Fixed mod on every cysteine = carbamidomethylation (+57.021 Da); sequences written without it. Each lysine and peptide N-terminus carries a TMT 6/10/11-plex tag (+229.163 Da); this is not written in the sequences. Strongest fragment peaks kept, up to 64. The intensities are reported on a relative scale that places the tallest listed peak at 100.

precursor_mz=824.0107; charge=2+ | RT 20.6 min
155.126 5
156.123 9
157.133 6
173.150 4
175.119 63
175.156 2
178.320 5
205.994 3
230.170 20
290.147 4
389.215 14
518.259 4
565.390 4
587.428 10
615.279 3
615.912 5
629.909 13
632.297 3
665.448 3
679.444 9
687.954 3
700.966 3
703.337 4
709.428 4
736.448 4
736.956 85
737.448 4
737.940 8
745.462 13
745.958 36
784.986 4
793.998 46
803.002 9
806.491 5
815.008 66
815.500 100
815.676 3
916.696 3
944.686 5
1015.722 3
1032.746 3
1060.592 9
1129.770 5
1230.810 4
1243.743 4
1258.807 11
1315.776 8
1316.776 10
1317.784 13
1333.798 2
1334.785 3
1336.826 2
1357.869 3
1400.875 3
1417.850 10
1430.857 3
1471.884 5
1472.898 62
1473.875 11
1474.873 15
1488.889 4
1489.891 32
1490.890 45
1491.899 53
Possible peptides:
#1 KKANEVDR [99%]
Modifications: only the fixed ones
Theoretical neutral mass: 1646.0084 Da
Error: -0.9 ppm
Bonds covered: 7 of 7
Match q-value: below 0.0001
Observed mass: 1646.007 Da
Residues whose order the peaks leave open: none
Peaks accounted for: 175.119: y1 | 290.147: y2 | 389.215: y3 | 518.259: y4 | 632.297: y5 | 703.337: y6 | 1060.592: y7 | 587.428: b1 | 944.686: b2 | 1015.722: b3 | 1129.770: b4 | 565.390: b4(2+) | 1258.807: b5 | 629.909: b5(2+) | 1357.869: b6 | 679.444: b6(2+) | 1472.898: b7 | 736.956: b7(2+) | 615.279: y5-NH3 | 916.696: a2 | 1230.810: a5 | 815.008: prec-H2O(2+) | 815.500: prec-NH3(2+) | 230.170: tag ion

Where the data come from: The origin of the sample is Homo sapiens. The enzyme used for digestion was trypsin. Note that the data were acquired on Orbitrap Fusion Lumos with HCD fragmentation.